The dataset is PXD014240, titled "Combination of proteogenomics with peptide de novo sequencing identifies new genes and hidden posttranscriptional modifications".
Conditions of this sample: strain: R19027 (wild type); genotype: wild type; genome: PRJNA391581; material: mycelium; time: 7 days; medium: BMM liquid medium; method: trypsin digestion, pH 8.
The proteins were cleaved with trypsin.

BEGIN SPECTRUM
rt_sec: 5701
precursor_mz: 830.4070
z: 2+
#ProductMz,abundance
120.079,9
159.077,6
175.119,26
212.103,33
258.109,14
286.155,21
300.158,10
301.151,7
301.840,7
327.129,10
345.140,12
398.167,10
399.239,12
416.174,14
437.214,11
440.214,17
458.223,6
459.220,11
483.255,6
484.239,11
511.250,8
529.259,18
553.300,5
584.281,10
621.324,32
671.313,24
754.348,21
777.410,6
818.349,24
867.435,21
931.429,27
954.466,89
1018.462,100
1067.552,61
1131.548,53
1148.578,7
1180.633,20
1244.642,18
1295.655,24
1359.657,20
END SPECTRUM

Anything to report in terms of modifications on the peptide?
Yes. The peptide carries the following: oxidation on M10.

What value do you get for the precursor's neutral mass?
Take the m/z, subtract 1.00728, multiply what remains by 2, and you get 1658.799 Da.

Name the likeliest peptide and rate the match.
{"ASAADLLSLM[+15.9949]SFFDR": 0.99}

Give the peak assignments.
imm(F) = 120.079, b2 = 159.077, y1 = 175.119, b3-H2O = 212.103, int(AAD) = 258.109, b4 = 301.151, int(SAAD) = 345.140, b5-H2O = 398.167, b5 = 416.174, y3 = 437.214, b6-H2O = 511.250, b6 = 529.259, y4 = 584.281, y5 = 671.313, y6-CH4SO = 754.348, y6 = 818.349, y7-CH4SO = 867.435, y7 = 931.429, y8-CH4SO = 954.466, y8 = 1018.462, y9-CH4SO = 1067.552, y9 = 1131.548, y10-CH4SO = 1180.633, y10 = 1244.642, y11-CH4SO = 1295.655, y11 = 1359.657